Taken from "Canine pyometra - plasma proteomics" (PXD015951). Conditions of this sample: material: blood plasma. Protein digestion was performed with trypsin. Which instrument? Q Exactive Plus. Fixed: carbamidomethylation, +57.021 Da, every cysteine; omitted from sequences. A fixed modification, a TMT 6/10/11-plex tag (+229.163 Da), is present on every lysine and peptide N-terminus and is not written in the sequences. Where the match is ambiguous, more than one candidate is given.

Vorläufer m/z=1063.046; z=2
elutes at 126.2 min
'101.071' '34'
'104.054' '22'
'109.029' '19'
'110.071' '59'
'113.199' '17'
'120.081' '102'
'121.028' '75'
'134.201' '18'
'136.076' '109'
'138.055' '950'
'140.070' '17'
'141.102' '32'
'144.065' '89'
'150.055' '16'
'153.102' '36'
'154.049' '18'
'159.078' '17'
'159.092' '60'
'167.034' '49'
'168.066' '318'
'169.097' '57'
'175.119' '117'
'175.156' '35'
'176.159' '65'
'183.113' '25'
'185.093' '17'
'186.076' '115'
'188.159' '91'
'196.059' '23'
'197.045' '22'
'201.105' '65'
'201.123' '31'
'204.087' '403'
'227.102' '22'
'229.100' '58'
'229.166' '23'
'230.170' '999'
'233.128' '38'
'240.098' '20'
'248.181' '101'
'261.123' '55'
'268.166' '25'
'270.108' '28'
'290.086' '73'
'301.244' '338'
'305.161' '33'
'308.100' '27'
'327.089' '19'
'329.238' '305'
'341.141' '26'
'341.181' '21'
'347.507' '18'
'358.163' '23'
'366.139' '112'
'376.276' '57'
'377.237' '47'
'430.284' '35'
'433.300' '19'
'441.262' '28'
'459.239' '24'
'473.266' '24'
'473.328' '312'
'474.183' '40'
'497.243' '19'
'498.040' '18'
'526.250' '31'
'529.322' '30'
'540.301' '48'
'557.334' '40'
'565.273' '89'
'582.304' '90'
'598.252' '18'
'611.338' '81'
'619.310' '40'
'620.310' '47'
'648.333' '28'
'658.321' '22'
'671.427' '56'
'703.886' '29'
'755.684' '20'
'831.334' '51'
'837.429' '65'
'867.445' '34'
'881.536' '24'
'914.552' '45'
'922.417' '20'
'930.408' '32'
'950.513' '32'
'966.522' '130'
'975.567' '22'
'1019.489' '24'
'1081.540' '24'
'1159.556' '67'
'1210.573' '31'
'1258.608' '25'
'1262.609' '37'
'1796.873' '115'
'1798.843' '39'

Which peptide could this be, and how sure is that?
{"VPMMNLEDVWVPYFR": "high"}

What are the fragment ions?
104.054,immonium M
120.081,immonium F
136.076,immonium Y
159.092,immonium W
175.119,y1
230.170,tag ion
301.244,a1
305.161,y2-NH3
329.238,b1
358.163,LED internal
474.183,PMMN internal
557.334,b3
565.273,y4-NH3
582.304,y4
867.445,y6
966.522,y7
1081.540,y8
1159.556,b8
1210.573,y9
1796.873,y14

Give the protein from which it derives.
Serpin family A member 3 (SERPINA3, A0A8P0NIS8), residues 242 to 256.

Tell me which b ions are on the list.
b1, b3 and b8.

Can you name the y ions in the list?
y1, y4, y6, y7, y8, y9 and y14.

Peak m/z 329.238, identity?
At m/z 329.238 the ion is b1, which denotes the first residue (V), charge 1+.